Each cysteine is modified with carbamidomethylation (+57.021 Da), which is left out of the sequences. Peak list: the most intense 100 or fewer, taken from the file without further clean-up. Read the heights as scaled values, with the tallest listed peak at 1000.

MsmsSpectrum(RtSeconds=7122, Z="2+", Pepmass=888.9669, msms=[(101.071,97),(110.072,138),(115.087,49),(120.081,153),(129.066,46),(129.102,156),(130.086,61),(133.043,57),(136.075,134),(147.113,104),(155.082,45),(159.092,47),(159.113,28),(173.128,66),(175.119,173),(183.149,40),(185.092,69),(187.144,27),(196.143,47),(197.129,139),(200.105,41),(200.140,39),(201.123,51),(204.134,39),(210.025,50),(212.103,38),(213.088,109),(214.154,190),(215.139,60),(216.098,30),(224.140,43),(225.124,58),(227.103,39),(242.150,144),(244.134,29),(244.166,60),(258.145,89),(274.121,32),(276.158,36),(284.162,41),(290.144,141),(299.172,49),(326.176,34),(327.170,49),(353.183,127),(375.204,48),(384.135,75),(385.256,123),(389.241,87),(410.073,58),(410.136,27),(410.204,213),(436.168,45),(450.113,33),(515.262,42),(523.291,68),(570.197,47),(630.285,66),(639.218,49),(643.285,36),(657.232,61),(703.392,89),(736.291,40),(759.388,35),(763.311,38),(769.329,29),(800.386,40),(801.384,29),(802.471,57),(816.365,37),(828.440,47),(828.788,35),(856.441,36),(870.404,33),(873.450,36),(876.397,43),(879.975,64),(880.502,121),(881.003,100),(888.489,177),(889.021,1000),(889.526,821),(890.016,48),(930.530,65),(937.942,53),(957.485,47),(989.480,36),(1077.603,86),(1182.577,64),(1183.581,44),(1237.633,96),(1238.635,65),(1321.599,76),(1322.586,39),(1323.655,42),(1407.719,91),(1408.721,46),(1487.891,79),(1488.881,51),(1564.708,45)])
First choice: QIQGLCFQVNSIIEK (prob. 99%)
Precursor error: -2.7 ppm | Explained intensity: 30% | Bonds covered: 10 of 14 | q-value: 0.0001 | Source protein: COP9 signalosome complex subunit 4 (DPMN_027047, A0A9D4LSC8) | Position in protein: 373-387 | Observed mass: 1775.919 Da
Fragment annotation: b4-NH3 410.204, a2 214.154, y1-H2O 129.102, immonium F 120.081, b2 242.150, b3-NH3 353.183, y1 147.113, a1 101.071, y10 1237.633, y12 1407.719, y6 703.392, y2-H2O 258.145, y3 389.241, y9 1077.603, b5-NH3 523.291, y10 isotope 1238.635, y8 930.530, precursor-H2O^2 879.975, y1-NH3 130.086, b2-NH3 225.124, immonium C(cam) 133.043, y7 802.471, IQG internal 299.172, FQV internal 375.204, y12 isotope 1408.721, CFQ internal 436.168, b2-H2O 224.140, y2 276.158, y13-H2O^2 759.388

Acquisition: The sample was obtained from Dreissena rostriformis bugensis. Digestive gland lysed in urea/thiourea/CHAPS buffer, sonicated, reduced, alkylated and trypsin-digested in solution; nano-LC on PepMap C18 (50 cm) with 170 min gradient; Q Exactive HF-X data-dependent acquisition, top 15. Sample conditions: material: digestive gland. Protease for the digest: trypsin. The spectra were recorded on Q Exactive HF-X.